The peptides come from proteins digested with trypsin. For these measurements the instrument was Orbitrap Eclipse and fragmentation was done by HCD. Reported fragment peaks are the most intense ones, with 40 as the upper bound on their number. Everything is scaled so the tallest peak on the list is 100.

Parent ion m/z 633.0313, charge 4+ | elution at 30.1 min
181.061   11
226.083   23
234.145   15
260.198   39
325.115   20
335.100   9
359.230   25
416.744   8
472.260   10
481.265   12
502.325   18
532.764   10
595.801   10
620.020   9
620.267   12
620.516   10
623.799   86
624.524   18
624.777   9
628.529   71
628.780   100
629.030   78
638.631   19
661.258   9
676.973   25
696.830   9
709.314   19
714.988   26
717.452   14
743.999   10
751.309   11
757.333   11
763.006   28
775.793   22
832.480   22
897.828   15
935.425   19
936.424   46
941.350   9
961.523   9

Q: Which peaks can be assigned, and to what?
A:
y2 260.198
y4 502.325
y6 717.452
y6^2 359.230
y7 832.480
y7^2 416.744
y8 961.523
y8^2 481.265
y10^2 595.801
y12^2 696.830
y16^3 638.631
y17^3 676.973
y18^3 714.988
y19^3 743.999
y20^3 763.006
y8-H2O^2 472.260
b2-NH3 226.083
b12-H2O^2 661.258
b14-H2O^2 775.793
b16-H2O^2 897.828
b17-H2O^2 941.350
precursor-H2O^4 628.529
precursor-NH3^4 628.780
precursor-NH3^4 13C 629.030

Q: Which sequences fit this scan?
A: QNGSNDSDRYSDNDEDSKIELK
Estimated confidence: 0.99

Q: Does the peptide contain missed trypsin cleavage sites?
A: The peptide has 2, after R9 and K18.